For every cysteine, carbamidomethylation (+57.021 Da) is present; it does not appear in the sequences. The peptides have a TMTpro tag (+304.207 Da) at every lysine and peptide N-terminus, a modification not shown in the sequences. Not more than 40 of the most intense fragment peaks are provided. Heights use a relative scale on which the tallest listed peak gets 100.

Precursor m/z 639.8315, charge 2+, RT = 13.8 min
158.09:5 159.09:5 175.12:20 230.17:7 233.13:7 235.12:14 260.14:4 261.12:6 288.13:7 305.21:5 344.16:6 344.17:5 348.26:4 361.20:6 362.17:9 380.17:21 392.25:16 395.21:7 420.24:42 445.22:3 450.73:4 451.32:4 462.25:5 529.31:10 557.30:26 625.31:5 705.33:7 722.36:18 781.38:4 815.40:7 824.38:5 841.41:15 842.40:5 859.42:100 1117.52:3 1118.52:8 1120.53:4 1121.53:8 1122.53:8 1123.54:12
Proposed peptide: DHPYTWR
Estimated confidence: 0.99
Modifications: only the fixed ones
Elemental formula: C53[13C]7H84N14[15N]2O15
Error: +0.5 ppm
Explained intensity: 78%
Cleavages seen: 6 of 6
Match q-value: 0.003
Protein: Protein phosphatase methylesterase 1 (Ppme1, Q4FZT2)
Location: 282-288
Species: Rattus norvegicus
Precursor neutral mass: 1277.648 Da
Residues the ladder does not order: none
What each peak is: 158.09 = y1-17, 159.09 = imm W, 175.12 = y1, 233.13 = int PY-28, 235.12 = int HP, 260.14 = int TW-28, 261.12 = int PY, 288.13 = int TW, 305.21 = intact tag, 344.16 = int PYT-18, 344.17 = y2-17, 361.20 = y2, 362.17 = int PYT, 392.25 = a1, 420.24 = b1, 445.22 = y3-17, 450.73 = b5-18^2+, 462.25 = y3, 529.31 = a2, 557.30 = b2, 625.31 = y4, 705.33 = y5-17, 722.36 = y5, 841.41 = y6-18, 842.40 = y6-17, 859.42 = y6

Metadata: Origin (species): Rattus norvegicus. Conditions of this sample: material: whole brain. Enzyme: trypsin. Setup: Orbitrap Fusion, HCD.